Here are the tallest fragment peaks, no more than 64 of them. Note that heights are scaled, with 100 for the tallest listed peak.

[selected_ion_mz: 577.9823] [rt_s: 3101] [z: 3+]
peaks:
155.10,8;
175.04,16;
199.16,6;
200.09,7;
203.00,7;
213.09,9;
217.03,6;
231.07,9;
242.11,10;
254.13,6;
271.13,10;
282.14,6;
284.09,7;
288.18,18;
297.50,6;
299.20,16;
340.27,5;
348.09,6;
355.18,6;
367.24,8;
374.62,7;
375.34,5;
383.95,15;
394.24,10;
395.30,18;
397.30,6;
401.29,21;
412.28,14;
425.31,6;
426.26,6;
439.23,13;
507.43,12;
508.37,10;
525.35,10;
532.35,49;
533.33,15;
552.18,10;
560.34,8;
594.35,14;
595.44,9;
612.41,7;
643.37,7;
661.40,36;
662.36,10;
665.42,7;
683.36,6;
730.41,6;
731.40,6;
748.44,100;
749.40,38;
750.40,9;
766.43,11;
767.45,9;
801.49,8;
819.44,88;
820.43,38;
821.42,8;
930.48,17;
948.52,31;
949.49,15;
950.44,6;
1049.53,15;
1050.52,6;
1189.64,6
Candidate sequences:
- QAVLLSATEASEMILR, secure
Monoisotopic mass: 1730.9237 Da | Explained intensity: 77% | Cleavages seen: 13 of 15 | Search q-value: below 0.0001 | Species: Arabidopsis thaliana | Stretches of unproven order: Q1-A2, L5-S6
Labelled peaks: y1 175.04, y2 288.18, y3 401.29, y4 532.35, y5 661.40, y6 748.44, y6(2+) 374.62, y7 819.44, y8 948.52, y9 1049.53, b2 200.09, b3 299.20, b4 412.28, b6 612.41, b7 683.36, y5-18 643.37, y6-18 730.41, y7-18 801.49, y8-18 930.48, y11-18 1189.64, b3-17 282.14, b4-18 394.24, b4-17 395.30, b5-18 507.43, b6-18 594.35, b7-18 665.42, b8-18 766.43, b8-18(2+) 383.95, a3 or y2-17 271.13, b5 or y9(2+) 525.35, y4 isotope 533.33, y5 isotope 662.36, y6 isotope 749.40, y7 isotope 820.43, y8 isotope 949.49, y9 isotope 1050.52

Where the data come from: organism=Arabidopsis thaliana. Sample conditions: treatment: CLE45 peptide; material: roots; dose: 20 nM; time: 3 h treatment; extract: anti-GFP immunoprecipitate, gel lane 15-250 kDa. Digest: trypsin. Instrument | Orbitrap Fusion. The fragment scans are low resolution (about ±0.5 m/z).